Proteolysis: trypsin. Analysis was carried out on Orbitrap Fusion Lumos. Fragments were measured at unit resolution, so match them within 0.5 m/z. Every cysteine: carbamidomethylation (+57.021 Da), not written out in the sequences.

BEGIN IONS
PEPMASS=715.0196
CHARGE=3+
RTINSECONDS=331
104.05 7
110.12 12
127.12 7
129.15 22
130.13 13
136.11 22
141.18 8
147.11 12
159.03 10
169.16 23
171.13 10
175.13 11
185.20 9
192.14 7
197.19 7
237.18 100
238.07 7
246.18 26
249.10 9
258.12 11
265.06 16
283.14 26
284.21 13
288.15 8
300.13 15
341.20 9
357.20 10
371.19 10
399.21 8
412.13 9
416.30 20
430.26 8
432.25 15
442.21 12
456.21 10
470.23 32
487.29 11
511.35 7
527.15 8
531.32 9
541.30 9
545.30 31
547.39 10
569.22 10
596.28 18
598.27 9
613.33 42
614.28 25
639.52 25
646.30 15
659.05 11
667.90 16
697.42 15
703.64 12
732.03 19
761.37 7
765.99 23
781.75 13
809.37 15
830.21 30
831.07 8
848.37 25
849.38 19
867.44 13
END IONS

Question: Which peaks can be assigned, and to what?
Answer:
imm. M	104.05
y_1	175.13
y_2	288.15
y_3-NH3	399.21
y_3	416.30
y_4	531.32
b_12-H2O++	545.30
y_10++	547.39
b_6-NH3	596.28
b_6	613.33
y_12++ or b_14-H2O++	639.52
y_5	646.30
y_13++	667.90
y_6	761.37
y_15++	765.99
b_8	809.37
y_7	848.37

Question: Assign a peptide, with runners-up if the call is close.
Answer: KTTPANPVGPSGGMSDDDKIR - 0.99

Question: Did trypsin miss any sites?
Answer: 2, after K1 and K19.